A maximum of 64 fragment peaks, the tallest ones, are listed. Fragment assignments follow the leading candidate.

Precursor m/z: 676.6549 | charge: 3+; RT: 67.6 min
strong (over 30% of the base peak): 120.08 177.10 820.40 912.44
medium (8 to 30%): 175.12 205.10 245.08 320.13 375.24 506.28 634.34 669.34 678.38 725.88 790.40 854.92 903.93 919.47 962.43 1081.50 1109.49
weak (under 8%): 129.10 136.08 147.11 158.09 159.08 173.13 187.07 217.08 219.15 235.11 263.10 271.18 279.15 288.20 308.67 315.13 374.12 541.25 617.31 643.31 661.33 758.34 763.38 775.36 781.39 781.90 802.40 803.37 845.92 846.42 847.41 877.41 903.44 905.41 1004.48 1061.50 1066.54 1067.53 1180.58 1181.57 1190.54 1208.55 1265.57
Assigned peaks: immonium F = 120.08 | y1-NH3 = 158.09 | internal GE-CO = 159.08 | y1 = 175.12 | a2 = 177.10 | internal GE = 187.07 | b2 = 205.10 | internal DE-CO = 217.08 | internal FD-CO = 235.11 | internal DE = 245.08 | internal FD = 263.10 | y2-NH3 = 271.18 | y2 = 288.20 | y5-H2O++ = 308.67 | internal GEQ = 315.13 | b3 = 320.13 | internal DEE = 374.12 | y3 = 375.24 | y4 = 506.28 | y5-NH3 = 617.31 | y5 = 634.34 | y11++ = 669.34 | y12++ = 725.88 | y6 = 763.38 | y13-H2O++ = 781.39 | y13-H2O++ isotope = 781.90 | y13++ = 790.40 | y7-NH3 = 803.37 | y7 = 820.40 | y14-H2O++ = 845.92 | y14-NH3++ = 846.42 | y14++ = 854.92 | y15-H2O++ = 903.44 | y15-NH3++ = 903.93 | y15++ = 912.44 | y8 = 919.47 | b8 = 962.43 | y9 = 1066.54 | a9 = 1081.50 | b9 = 1109.49 | y10 = 1181.57 | b11 = 1265.57
Leading candidate: GFDEEIRDFVGEQMSLR, very strong, 99%
PTMs: none; Theoretical neutral mass: 2026.9418 Da; Precursor mass error: +0.5 ppm; Share of listed intensity explained: 88%; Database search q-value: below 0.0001; Measured neutral mass: 2026.943 Da

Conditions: The proteins had been digested by trypsin. How were the ions fragmented? By HCD.